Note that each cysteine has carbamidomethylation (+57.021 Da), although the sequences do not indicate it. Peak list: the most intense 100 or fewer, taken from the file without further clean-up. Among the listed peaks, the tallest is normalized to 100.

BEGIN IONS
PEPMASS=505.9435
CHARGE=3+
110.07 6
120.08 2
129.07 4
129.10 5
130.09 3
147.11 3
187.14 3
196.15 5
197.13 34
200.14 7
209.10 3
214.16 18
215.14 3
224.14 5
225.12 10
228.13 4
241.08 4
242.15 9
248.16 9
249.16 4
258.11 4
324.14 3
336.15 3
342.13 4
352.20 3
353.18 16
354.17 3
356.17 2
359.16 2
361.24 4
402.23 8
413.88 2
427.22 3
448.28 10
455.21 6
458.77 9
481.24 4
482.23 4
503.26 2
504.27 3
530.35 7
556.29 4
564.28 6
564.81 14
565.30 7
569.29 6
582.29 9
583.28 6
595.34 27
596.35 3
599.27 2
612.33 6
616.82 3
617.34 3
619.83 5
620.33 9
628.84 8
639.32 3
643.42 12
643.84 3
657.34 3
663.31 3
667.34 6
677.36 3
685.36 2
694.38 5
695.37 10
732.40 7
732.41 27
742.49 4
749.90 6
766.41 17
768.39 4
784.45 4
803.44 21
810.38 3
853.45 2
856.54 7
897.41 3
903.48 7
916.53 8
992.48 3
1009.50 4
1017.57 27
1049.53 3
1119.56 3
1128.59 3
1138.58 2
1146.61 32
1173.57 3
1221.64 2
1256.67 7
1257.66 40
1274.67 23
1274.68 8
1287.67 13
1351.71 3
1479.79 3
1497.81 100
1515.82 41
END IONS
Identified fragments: 110.07 is Imm-H, 120.08 is Imm-F, 129.10 is y1-18, 130.09 is y1-17, 147.11 is y1, 209.10 is internal-AH, 214.16 is a2, 224.14 is b2-18, 225.12 is b2-17, 242.15 is b2, 248.16 is y2, 352.20 is b3-18, 353.18 is b3-17, 356.17 is internal-AHF, 359.16 is internal-QET, 361.24 is y3, 402.23 is y7^2+, 448.28 is y4, 458.77 is y8^2+, 481.24 is b4-18, 482.23 is b4-17, 564.81 is y10-18^2+, 565.30 is y10-17^2+, 569.29 is b10-18^2+, 582.29 is b5-18, 583.28 is b5-17, 595.34 is y5, 596.35 is y5 13C, 628.84 is y11-18^2+, 685.36 is b12^2+, 694.38 is y12^2+, 695.37 is b6-18, 732.40 is y6, 766.41 is b7-18, 803.44 is y7, 903.48 is b8-18, 916.53 is y8, 1017.57 is y9, 1128.59 is y10-18, 1146.61 is y10, 1256.67 is y11-18, 1257.66 is y11-17, 1274.67 is y11, 1351.71 is b12-18, 1515.82 is parent
Proposed peptide: QIQETLAHFSLTK
Est. probability: 0.99
Modifications: none | Monoisotopic mass: 1514.8093 Da | Error: -0.4 ppm | Cleavages seen: 12 of 12

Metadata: Sample origin: Sus scrofa domesticus. Experimental condition: material: spermatozoa. Proteolysis was carried out with trypsin. Which instrument? TripleTOF 5600.